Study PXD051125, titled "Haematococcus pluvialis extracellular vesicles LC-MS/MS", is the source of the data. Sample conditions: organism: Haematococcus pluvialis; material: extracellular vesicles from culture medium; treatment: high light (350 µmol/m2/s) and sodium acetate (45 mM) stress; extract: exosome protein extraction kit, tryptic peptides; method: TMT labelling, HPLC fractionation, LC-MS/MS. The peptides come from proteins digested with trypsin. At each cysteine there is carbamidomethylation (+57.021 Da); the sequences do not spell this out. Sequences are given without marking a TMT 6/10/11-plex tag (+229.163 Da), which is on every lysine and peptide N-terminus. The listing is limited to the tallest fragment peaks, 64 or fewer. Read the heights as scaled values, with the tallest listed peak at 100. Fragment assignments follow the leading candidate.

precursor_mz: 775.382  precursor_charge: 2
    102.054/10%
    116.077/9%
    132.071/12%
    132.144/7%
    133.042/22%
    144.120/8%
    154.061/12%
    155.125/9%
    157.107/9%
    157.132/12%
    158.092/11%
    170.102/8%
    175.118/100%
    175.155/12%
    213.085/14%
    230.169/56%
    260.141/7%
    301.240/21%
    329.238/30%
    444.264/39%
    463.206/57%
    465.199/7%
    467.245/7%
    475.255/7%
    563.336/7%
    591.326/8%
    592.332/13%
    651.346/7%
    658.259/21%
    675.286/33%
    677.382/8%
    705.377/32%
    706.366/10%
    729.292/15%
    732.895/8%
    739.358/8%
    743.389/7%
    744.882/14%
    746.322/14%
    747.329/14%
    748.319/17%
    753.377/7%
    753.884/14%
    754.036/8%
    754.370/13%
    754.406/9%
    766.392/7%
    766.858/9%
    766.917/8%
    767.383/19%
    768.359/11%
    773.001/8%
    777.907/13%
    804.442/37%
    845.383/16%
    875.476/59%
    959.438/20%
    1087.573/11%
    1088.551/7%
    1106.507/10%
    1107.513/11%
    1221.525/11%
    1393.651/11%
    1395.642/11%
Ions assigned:
y1	175.118
y3	463.206
y5	675.286
y6	746.322
y7	845.383
y8	959.438
y9	1106.507
y10	1221.525
b1	329.238
b2	444.264
b3	591.326
b4	705.377
b5	804.442
b6	875.476
b8	1087.573
y1-18	157.107
y1-17	158.092
y5-17	658.259
y6-17	729.292
a1	301.240
a3	563.336
a4	677.382
p-18^2	766.392
p-17^2	766.858
internal PD	213.085
immonium C(cam)	133.042
cleaved tag	230.169
y9 13C	1107.513
Peptide candidates:
1) VDFNVAPDCQR: 0.99
PTMs: only the fixed ones
Molecular formula: C63[13C]4H105N18[15N]O21S
Calculated mass: 1548.7558 Da
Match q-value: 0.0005
Source protein: DUF3707 domain-containing protein (HaLaN_06931, A0A699YWL8)
Observed mass: 1548.749 Da
Residues whose order the peaks leave open: P7-D8, C9-Q10